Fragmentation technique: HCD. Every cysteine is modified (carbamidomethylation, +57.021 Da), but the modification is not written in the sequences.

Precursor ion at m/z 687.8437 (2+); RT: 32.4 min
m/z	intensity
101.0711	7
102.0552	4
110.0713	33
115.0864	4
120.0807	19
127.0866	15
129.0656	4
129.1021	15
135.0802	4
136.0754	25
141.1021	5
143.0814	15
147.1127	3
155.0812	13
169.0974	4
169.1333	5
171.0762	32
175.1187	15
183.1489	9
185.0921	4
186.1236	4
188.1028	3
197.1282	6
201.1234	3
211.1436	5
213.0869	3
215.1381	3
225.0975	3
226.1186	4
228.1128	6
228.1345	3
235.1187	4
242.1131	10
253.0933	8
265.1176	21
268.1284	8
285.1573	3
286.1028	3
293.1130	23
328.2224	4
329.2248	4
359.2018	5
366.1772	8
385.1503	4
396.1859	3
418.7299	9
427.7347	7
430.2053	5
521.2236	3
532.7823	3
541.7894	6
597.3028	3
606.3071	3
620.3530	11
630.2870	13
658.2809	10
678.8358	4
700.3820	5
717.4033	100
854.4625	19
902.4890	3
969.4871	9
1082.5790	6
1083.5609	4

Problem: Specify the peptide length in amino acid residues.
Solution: Residue count: 11.

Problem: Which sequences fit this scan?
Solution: YELDHPGFQIR
P(correct): 99%

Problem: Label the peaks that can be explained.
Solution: imm. Q = 101.0711 | imm. E = 102.0552 | imm. H = 110.0713 | imm. F = 120.0807 | PG-CO internal = 127.0866 | imm. Y = 136.0754 | PG internal = 155.0812 | y1 = 175.1187 | DH-CO internal = 225.0975 | HP internal = 235.1187 | DH internal = 253.0933 | a2 = 265.1176 | b2 = 293.1130 | y6^2 = 359.2018 | LDH internal = 366.1772 | y7^2 = 427.7347 | PGFQ internal = 430.2053 | b4 = 521.2236 | y9-H2O^2 = 532.7823 | y9^2 = 541.7894 | y10-H2O^2 = 597.3028 | y10^2 = 606.3071 | y5 = 620.3530 | a5 = 630.2870 | b5 = 658.2809 | p-H2O^2 = 678.8358 | y6-NH3 = 700.3820 | y6 = 717.4033 | y7 = 854.4625 | y8 = 969.4871 | y9 = 1082.5790

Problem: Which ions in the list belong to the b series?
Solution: b2, b4 and b5.

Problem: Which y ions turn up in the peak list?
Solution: y1, y5, y6, y7, y8, y9 and y10.

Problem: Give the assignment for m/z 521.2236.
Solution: The peak at m/z 521.2236 is assigned to b4, which represents the first 4 residues (YELD), charge 1+.

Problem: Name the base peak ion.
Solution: The peak at m/z 717.4033 comes from y6, that is, the last 6 residues (PGFQIR), charge 1+.